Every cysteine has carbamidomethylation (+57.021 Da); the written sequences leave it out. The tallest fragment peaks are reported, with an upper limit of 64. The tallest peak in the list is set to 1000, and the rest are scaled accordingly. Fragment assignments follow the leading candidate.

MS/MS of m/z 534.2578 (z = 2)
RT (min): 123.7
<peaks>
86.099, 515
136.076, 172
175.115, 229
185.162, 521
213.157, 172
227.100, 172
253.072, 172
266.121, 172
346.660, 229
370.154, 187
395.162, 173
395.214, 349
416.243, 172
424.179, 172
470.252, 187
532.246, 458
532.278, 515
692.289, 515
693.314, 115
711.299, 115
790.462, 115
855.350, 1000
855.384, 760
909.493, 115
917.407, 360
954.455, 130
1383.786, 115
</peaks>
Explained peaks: y1 175.12; y3 395.21; y4 532.28; y5 692.29; y5^2 346.66; y6 855.35; y7 954.46; b2 213.16; a2 185.16; immonium L/I 86.10; immonium Y 136.08
Putative peptide: LVYCHYGR
Confidence: 0.90
Modifications: only the fixed ones
Chemical formula: C48H70N14O12S
Calculated monoisotopic mass: 1066.5018 Da
Error: -0.7 ppm
Intensity explained: 55%
Bond coverage: 6 of 7
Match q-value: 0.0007

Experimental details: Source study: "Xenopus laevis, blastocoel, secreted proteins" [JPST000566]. Species sampled: Xenopus laevis. The protease here was trypsin.